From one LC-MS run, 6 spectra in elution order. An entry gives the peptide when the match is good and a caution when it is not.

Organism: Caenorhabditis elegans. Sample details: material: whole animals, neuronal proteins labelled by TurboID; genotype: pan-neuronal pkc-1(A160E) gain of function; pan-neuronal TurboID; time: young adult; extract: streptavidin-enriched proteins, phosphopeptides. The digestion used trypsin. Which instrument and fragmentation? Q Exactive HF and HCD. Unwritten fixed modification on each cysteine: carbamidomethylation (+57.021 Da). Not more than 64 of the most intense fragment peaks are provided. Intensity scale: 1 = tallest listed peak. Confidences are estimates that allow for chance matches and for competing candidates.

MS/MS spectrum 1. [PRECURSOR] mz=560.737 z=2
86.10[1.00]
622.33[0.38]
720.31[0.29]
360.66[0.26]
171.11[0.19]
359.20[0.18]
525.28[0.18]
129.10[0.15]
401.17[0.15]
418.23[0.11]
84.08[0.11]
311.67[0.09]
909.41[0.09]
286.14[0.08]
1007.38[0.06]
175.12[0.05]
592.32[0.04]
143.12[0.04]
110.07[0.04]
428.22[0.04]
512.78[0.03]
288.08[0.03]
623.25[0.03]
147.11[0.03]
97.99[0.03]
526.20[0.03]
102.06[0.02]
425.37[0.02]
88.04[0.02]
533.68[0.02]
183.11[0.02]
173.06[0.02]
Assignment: IGDDPPS[+79.9663]PSR
Confidence: 0.98
Alternative assignments: none
Formula: C43H70N13O20P
Annotation: 86.10 immonium L/I, 622.33 y6-H3PO4, 720.31 y6, 360.66 y6²⁺, 171.11 b2, 359.20 y3, 525.28 y5-H3PO4, 401.17 b4, 311.67 y6-H3PO4²⁺, 909.41 y9-H3PO4, 286.14 b3, 1007.38 y9, 175.12 y1, 143.12 a2, 428.22 y4-H3PO4, 288.08 internal GDD, 623.25 y5, 526.20 y4, 88.04 immonium D, 173.06 internal GD

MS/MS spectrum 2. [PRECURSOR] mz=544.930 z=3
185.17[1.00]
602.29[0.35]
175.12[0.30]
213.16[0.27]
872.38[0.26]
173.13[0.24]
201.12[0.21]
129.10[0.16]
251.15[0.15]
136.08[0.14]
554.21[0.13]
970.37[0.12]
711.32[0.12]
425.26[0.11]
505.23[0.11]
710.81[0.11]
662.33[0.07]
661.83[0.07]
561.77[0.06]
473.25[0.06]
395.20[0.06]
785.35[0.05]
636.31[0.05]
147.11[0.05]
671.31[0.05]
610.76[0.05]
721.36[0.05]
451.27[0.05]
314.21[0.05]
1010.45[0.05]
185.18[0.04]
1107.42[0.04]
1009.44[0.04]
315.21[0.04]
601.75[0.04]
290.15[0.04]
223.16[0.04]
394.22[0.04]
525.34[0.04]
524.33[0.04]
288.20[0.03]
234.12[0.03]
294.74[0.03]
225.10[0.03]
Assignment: LVTVLHSNS[+79.9663]PNTDR
Confidence: 0.99
Alternative assignments: none
Formula: C65H110N21O26P
Annotation: 185.17 a2, 602.29 y5, 175.12 y1, 213.16 b2, 872.38 y8-H3PO4, 173.13 internal VT-CO, 201.12 internal VT, 251.15 internal LH, 554.21 y9²⁺, 970.37 y8, 710.81 y12²⁺, 662.33 y12-H3PO4²⁺ M+1, 661.83 y12-H3PO4²⁺, 561.77 y10-H3PO4²⁺, 785.35 y7-H3PO4, 671.31 y6-H3PO4, 610.76 y10²⁺, 451.27 internal TVLH, 314.21 b3, 1010.45 y9-H3PO4 M+1, 1107.42 y9, 1009.44 y9-H3PO4, 601.75 y10-H2O²⁺, 290.15 y2, 223.16 internal LH-CO, 225.10 internal HS

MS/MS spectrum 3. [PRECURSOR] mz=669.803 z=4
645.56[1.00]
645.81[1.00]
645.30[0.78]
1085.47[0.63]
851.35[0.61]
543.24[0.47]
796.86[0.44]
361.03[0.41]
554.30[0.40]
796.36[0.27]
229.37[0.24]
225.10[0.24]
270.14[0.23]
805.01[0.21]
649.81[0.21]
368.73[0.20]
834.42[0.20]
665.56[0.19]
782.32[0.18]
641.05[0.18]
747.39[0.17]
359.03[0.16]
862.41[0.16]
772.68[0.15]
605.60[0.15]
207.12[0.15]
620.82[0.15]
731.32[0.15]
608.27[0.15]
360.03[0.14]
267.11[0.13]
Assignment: LSQRS[+79.9663]PISHETFQPHDECNSVK
Confidence: 0.45
Alternative assignments: LS[+79.9663]QRSPISHETFQPHDECNSVK (prob. 0.10)
Annotation, taking the likeliest candidate: 645.56 parent-H3PO4⁴⁺ M+1, 645.81 parent-H3PO4⁴⁺ M+2, 645.30 parent-H3PO4⁴⁺, 1085.47 y9, 851.35 y7, 543.24 y9²⁺, 796.86 b13²⁺ M+1, 554.30 b5-H3PO4, 796.36 b13²⁺, 225.10 internal SH, 649.81 b11-H2O²⁺, 834.42 a7, 665.56 parent-NH3⁴⁺, 747.39 b13-H3PO4²⁺, 862.41 b7, 605.60 y15³⁺, 731.32 y12²⁺, 267.11 internal HE

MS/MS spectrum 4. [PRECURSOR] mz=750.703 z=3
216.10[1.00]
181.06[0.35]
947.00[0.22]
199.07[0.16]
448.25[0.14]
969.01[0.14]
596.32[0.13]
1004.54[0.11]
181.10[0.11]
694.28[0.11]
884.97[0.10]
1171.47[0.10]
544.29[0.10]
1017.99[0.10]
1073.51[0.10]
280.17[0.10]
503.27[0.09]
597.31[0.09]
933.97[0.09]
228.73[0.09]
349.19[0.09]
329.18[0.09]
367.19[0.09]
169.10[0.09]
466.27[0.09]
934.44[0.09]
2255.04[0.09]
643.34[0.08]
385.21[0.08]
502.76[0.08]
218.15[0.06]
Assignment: SQPAPTVSVPTT[+79.9663]PSGTSFRPR
Confidence: 0.80
Alternative assignments: none
Annotation: 216.10 b2, 199.07 b2-NH3, 969.01 y19-H3PO4²⁺, 1004.54 y9, 884.97 y17-H3PO4²⁺, 544.29 y10-H3PO4²⁺, 1017.99 y19²⁺, 1073.51 y20-NH3²⁺, 503.27 y9²⁺ M+1, 933.97 y17²⁺, 169.10 internal PA, 643.34 y12-H3PO4²⁺, 385.21 internal PTVS, 502.76 y9²⁺

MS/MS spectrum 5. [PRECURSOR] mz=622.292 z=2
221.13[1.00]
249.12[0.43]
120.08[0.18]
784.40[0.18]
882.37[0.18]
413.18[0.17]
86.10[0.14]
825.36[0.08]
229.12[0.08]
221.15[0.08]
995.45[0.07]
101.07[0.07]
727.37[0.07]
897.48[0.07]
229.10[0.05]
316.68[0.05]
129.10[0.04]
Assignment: TFLGPPYGS[+79.9663]PK
Confidence: 0.90
Alternative assignments: none
Formula: C56H83N12O18P
Annotation: 221.13 a2, 249.12 b2, 120.08 immonium F, 784.40 y8-H3PO4, 882.37 y8, 413.18 y7²⁺, 86.10 immonium L/I, 825.36 y7, 727.37 y7-H3PO4, 897.48 y9-H3PO4, 129.10 y1-H2O

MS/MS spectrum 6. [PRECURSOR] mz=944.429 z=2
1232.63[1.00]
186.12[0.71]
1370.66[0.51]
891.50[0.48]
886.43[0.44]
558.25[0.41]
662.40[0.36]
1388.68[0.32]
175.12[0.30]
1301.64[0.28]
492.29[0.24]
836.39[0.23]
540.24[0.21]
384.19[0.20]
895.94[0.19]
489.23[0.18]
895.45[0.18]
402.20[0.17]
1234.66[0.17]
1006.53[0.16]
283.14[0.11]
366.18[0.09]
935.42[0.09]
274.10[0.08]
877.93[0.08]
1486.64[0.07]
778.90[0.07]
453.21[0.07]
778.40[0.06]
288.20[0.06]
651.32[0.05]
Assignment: TDGKSS[+79.9663]PEDTQGLGFLR
Confidence: 0.99
Alternative assignments: none
Formula: C76H123N22O32P
Annotation: 1232.63 y11, 186.12 internal GK, 891.50 y8, 558.25 b6-H3PO4, 662.40 y6, 1388.68 y13-H3PO4, 175.12 y1, 1301.64 y12-H3PO4, 492.29 y4, 836.39 y15²⁺, 384.19 b4-H2O, 489.23 b5, 895.45 parent-H3PO4²⁺, 402.20 b4, 1006.53 y9, 935.42 parent-H2O²⁺, 274.10 b3, 1486.64 y13, 288.20 y2, 651.32 y12-H3PO4²⁺